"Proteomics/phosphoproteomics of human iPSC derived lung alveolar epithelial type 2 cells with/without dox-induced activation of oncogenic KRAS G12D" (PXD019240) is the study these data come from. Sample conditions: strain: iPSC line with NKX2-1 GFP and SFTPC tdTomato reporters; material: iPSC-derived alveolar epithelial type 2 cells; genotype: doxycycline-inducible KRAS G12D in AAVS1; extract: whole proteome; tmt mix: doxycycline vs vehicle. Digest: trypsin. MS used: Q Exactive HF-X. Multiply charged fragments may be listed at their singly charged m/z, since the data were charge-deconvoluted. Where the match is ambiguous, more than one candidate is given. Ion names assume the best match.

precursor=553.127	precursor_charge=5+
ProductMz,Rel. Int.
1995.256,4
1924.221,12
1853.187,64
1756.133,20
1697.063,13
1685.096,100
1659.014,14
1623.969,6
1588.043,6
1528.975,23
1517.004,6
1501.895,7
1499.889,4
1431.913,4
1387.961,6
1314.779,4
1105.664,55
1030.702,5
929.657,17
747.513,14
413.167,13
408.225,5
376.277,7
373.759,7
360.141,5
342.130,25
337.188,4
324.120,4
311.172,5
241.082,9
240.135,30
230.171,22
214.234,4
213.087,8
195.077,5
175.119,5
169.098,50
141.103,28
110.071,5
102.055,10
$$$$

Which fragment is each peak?
  376.277 y1 +K[+229.1629]
  929.657 y4 +PVK[+229.1629]
  1030.702 y5 +T
  1387.961 y6 +K[+229.1629]
  1517.004 y7 +E
  1588.043 y8 +A
  1685.096 y9 +P
  1756.133 y10 +A
  1853.187 y11 +P
  1924.221 y12 +A
  1995.256 y13 +A
  360.141 b3 +[+42.0106]-SET
  241.082 b2-H2O
  342.130 b3-H2O
  413.167 b4-H2O
  102.055 a1
  141.103 int AP-CO
  169.098 int AP
  240.135 int APA
  311.172 int APAA
  337.188 int PAAP
  408.225 int PAAPA
  230.171 whole tag

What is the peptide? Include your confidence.
[+42.0106]-SETAPAAPAAPAPAEK[+229.1629]TPVK[+229.1629]K[+229.1629] [0.99]